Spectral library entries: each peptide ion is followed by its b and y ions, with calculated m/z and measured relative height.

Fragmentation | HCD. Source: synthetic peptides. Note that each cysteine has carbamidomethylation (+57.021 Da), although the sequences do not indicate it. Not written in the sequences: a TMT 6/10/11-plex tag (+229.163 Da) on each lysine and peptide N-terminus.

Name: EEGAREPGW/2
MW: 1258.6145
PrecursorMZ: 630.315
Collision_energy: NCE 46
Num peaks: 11
205.097 35 y_1
262.119 57 y_2
359.171 53 y_3
359.213 52 b_1
386.711 49 b_5^2
488.255 56 b_2
545.277 100 b_3
616.314 85 b_4
644.315 9 y_5
772.374 36 y_7
901.416 33 y_8

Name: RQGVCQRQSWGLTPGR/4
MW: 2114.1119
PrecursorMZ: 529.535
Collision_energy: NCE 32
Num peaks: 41
165.100 21 y_3^2
175.119 51 y_1
193.639 10 b_1^2
215.624 8 y_4^2
232.140 4 y_2
257.669 4 b_2^2
272.166 4 y_5^2
286.179 5 b_3^2
329.193 90 y_3
335.714 4 b_4^2
372.208 34 b_7^3
386.271 4 b_1
393.716 3 y_7^2
414.894 10 b_8^3
415.729 8 b_5^2
430.241 61 y_4
443.905 13 b_9^3
479.758 13 b_6^2
505.932 13 b_10^3
515.597 3 y_13^3
524.939 31 b_11^3
543.325 24 y_5
557.809 16 b_7^2
562.633 42 b_12^3
596.316 100 b_13^3
600.346 97 y_6
621.838 5 b_8^2
643.342 20 y_11^2
647.674 42 b_15^3
723.357 28 y_12^2
758.394 4 b_10^2
772.891 8 y_13^2
786.426 21 y_7
786.904 25 b_11^2
801.402 17 y_14^2
830.450 6 b_5
843.446 17 b_12^2
865.431 11 y_15^2
873.458 14 y_8
893.970 16 b_13^2
1001.516 9 y_9

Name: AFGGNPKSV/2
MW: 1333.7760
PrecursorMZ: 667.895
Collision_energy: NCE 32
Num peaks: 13
301.207 94 b_1
448.276 40 b_2
505.297 15 b_3
517.795 7 y_8^2
562.376 15 y_3
565.840 89 b_7^2
609.356 64 b_8^2
659.429 100 y_4
676.362 77 b_5
773.472 12 y_5
830.493 19 y_6
887.515 55 y_7
1034.583 66 y_8

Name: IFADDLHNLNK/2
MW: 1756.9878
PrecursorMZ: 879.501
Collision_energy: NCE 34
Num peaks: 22
343.254 74 b_1
376.276 75 y_1
490.323 76 b_2
521.282 9 b_7^2
561.360 19 b_3
578.303 10 b_8^2
603.403 32 y_3
634.845 10 b_9^2
676.387 58 b_4
708.378 17 y_10^2
717.446 62 y_4
791.414 100 b_5
854.505 42 y_5
904.498 51 b_6
967.589 49 y_6
1041.557 30 b_7
1082.616 36 y_7
1155.600 25 b_8
1197.642 15 y_8
1268.680 25 y_9
1382.727 12 b_10
1415.748 37 y_10

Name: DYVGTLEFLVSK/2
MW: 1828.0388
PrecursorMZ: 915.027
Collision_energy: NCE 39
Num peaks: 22
345.197 100 b_1
376.276 51 y_1
463.308 86 y_2
508.260 85 b_2
562.376 44 y_3
607.329 54 b_3
664.350 24 b_4
675.460 27 y_4
765.398 34 b_5
822.529 27 y_5
878.482 20 b_6
951.571 15 y_6
1007.525 40 b_7
1064.655 8 y_7
1154.593 24 b_8
1165.703 4 y_8
1222.724 15 y_9
1267.677 13 b_9
1321.793 4 y_10
1366.746 6 b_10
1453.778 1 b_11
1484.856 2 y_11

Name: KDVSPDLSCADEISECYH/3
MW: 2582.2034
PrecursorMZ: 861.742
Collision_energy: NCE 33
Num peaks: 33
156.077 81 y_1
294.218 2 b_1^2
319.140 24 y_2
351.731 45 b_2^2
401.265 14 b_3^2
444.781 22 b_4^2
479.171 18 y_3
493.308 1 b_5^2
550.821 100 b_6^2
587.428 5 b_1
607.363 27 b_7^2
608.213 7 y_4
650.879 23 b_8^2
695.245 23 y_5
702.455 15 b_2
730.895 16 b_9^2
766.413 14 b_10^2
801.523 7 b_3
808.329 7 y_6
823.927 68 b_11^2
888.448 60 b_12^2
937.372 4 y_7
944.990 16 b_13^2
988.506 6 b_14^2
1052.399 5 y_8
1053.027 5 b_15^2
1100.635 11 b_6
1123.436 6 y_9
1133.043 5 b_16^2
1213.719 3 b_7
1283.467 3 y_10
1300.751 3 b_8
1370.499 3 y_11

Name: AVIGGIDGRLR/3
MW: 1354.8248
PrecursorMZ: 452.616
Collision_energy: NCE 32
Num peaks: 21
175.119 16 y_1
251.166 100 y_4^2
288.203 4 y_2
301.207 10 b_1
308.680 14 y_5^2
393.733 2 y_7^2
400.276 32 b_2
422.243 5 y_8^2
478.785 7 y_9^2
501.326 7 y_4
513.360 14 b_3
528.320 7 y_10^2
534.822 9 b_9^2
570.381 13 b_4
591.364 4 b_10^2
616.353 4 y_5
627.403 46 b_5
740.487 6 b_6
843.480 4 y_8
855.514 35 b_7
956.564 2 y_9

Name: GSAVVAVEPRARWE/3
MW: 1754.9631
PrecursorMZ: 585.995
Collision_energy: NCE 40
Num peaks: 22
148.060 11 y_1
287.192 2 b_1
334.140 3 y_2
374.224 7 b_2
407.720 100 y_6^2
445.261 48 b_3
521.775 2 y_8^2
544.329 93 b_4
557.294 3 y_9^2
561.278 9 y_4
606.828 4 y_10^2
633.872 2 b_11^2
643.398 54 b_5
656.362 7 y_11^2
691.881 4 y_12^2
714.435 48 b_6
735.397 8 y_13^2
813.503 11 b_7
942.546 11 b_8
1042.543 2 y_8
1113.580 2 y_9
1212.648 2 y_10